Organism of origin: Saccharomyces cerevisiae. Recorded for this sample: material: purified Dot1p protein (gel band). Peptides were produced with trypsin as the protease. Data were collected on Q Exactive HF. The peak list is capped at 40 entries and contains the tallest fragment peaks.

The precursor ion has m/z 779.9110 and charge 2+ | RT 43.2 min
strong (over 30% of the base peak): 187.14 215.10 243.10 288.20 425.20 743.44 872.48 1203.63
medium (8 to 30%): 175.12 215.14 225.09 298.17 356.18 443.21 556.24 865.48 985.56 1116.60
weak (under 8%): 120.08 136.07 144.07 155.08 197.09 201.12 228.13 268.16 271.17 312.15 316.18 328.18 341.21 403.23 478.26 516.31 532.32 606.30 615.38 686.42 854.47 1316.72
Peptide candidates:
1. [Acetyl]-AEISMLEGAVLDIR (highly likely, 85%)
2. something unlisted (less likely, 15%)
Mods: acetylation on the N-terminus
Calculated monoisotopic mass: 1557.8072 Da
Error: +0.1 ppm
Matched intensity: 81%
Bond coverage: 12 of 13
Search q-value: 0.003
Protein: Glutathione S-transferase class-mu 26 kDa isozyme (P08515)
Location: 90-103
Organism: Schistosoma japonicum
Ions assigned: y1 175.12, y2 288.20, y3 403.23, y4 516.31, y5 615.38, y6 686.42, y7 743.44, y8 872.48, y9 985.56, y10 1116.60, y11 1203.63, y12 1316.72, b2 243.10, b3 356.18, b4 443.21, y2-NH3 271.17, y8-H2O 854.47, b2-H2O 225.09, b4-H2O 425.20, b5-H2O 556.24, a2 215.10, a3 328.18, int. IS 201.12, int. GAV 228.13, int. GAVL 341.21